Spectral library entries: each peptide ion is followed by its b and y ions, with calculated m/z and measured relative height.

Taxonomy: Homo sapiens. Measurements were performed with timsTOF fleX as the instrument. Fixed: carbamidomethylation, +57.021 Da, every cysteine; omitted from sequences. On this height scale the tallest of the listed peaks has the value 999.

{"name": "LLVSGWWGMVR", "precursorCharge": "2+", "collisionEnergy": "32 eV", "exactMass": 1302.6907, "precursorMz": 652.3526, "peak_list": [[834.408, 256, "y6"], [842.456, 77, "b7"], [891.429, 391, "y7"], [899.477, 179, "b8"], [978.461, 999, "y8"], [1030.518, 288, "b9"], [1077.530, 230, "y9"]]}

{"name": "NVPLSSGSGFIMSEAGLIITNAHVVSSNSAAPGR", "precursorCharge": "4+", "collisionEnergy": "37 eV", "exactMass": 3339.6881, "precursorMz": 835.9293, "peak_list": [[799.394, 606, "b9"], [846.406, 339, "y9"], [903.995, 392, "y18++"], [932.505, 616, "y19++"], [945.475, 250, "y10"], [946.463, 223, "b10"], [968.024, 464, "y20++"], [1032.545, 490, "y21++"], [1044.543, 731, "y11"], [1059.547, 125, "b11"], [1076.061, 999, "y22++"]]}

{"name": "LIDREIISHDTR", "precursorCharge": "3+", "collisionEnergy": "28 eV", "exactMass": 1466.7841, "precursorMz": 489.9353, "peak_list": [[621.315, 385, "y10++"], [728.369, 238, "y6"], [853.514, 522, "b7"], [940.546, 999, "b8"], [970.495, 367, "y8"]]}

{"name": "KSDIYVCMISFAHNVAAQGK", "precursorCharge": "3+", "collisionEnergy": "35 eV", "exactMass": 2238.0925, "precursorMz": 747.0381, "peak_list": [[687.353, 641, "y13++"], [708.339, 463, "b12++"], [824.437, 484, "y8"], [866.408, 442, "b7"], [883.424, 999, "b15++"], [895.474, 431, "y9"], [898.435, 978, "y16++"], [918.942, 694, "b16++"], [954.461, 484, "b17++"], [954.977, 579, "y17++"], [997.448, 315, "b8"], [1012.490, 873, "y18++"], [1018.490, 105, "b18++"], [1042.543, 673, "y10"], [1047.001, 358, "b19++"], [1056.006, 547, "y19++"], [1129.575, 305, "y11"]]}

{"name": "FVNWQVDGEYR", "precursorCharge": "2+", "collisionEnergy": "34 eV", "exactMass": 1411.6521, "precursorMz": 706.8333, "peak_list": [[774.393, 88, "b6"], [866.400, 310, "y7"], [889.420, 97, "b7"], [1052.480, 999, "y8"], [1075.484, 769, "b9"], [1166.522, 362, "y9"]]}

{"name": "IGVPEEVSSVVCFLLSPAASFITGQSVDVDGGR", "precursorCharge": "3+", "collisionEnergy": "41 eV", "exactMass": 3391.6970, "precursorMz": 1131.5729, "peak_list": [[804.385, 244, "y8"], [811.420, 78, "b8"], [838.916, 466, "y17++"], [882.432, 821, "y18++"], [932.443, 333, "y9"], [938.974, 472, "y19++"], [989.465, 999, "y10"], [995.516, 433, "y20++"], [997.520, 283, "b10"], [1069.050, 166, "y21++"], [1090.512, 433, "y11"], [1096.589, 300, "b11"], [1149.065, 355, "y22++"], [1203.596, 55, "y12"]]}